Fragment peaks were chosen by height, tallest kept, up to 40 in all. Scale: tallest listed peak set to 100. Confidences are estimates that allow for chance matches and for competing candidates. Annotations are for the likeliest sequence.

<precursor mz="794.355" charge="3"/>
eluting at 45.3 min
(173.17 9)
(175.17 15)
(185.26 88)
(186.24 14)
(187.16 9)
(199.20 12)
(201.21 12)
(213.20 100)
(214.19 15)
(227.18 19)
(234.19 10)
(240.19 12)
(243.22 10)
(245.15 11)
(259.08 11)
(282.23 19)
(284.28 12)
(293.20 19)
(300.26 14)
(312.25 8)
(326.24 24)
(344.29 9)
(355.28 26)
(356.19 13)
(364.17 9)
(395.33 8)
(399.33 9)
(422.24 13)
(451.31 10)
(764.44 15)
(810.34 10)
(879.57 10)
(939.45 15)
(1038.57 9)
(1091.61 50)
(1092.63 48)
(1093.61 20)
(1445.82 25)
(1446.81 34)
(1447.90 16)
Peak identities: 234.19 [y(2) +SK] | 810.34 [y(7)] | 939.45 [y(8) +E] | 1038.57 [y(9) +V] | 284.28 [b(3)-H2O]
Best match: STLEEDDEVPDLVENFDEASK
Confidence in the match: 60%

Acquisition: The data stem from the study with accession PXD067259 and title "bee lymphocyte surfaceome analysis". The biological material was derived from Apis mellifera. Experimental condition: material: hemocytes; extract: cell-surface tryptic shaving peptides. The peptides result from digestion with trypsin. Instrument: Orbitrap Exploris 240 (fragmentation by HCD). The fragment scans are low resolution (about ±0.5 m/z).